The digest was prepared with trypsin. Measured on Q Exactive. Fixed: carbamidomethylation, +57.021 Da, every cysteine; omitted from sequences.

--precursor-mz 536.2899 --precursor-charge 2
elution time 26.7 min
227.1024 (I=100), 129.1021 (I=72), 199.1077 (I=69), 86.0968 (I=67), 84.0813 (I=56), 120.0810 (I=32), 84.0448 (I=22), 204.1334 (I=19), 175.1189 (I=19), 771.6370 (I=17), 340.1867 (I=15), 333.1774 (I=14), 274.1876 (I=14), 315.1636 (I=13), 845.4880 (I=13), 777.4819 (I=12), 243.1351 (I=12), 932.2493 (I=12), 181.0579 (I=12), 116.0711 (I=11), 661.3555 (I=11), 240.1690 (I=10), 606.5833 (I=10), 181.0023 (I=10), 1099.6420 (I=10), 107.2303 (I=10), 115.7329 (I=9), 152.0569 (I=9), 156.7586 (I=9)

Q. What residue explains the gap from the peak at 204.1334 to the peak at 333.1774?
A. The spacing comes out at 129.0440. That corresponds to glutamate (E), residue mass 129.0426.

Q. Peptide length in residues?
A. Peptide length = 11 residues.

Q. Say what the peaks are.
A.
b2: 227.1024
y1-H2O: 129.1021
a2: 199.1077
L/I immonium: 86.0968
K-NH3 immonium: 84.0813
E-H2O immonium: 84.0448
y2: 204.1334
b3: 340.1867
y3: 333.1774
y3-H2O: 315.1636
y9: 845.4880
y5-H2O++: 243.1351
y7: 661.3555

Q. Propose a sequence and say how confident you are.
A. PEIATGGLEGK, probability 99%

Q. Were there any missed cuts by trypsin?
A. No site was missed.

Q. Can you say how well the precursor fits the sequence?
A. With a calculated m/z of 536.2877, the error comes to +4.2 ppm.

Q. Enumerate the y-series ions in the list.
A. y2, y3, y7 and y9.

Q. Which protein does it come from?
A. AHNAK nucleoprotein (Ahnak, E9Q616), residues 478 to 488.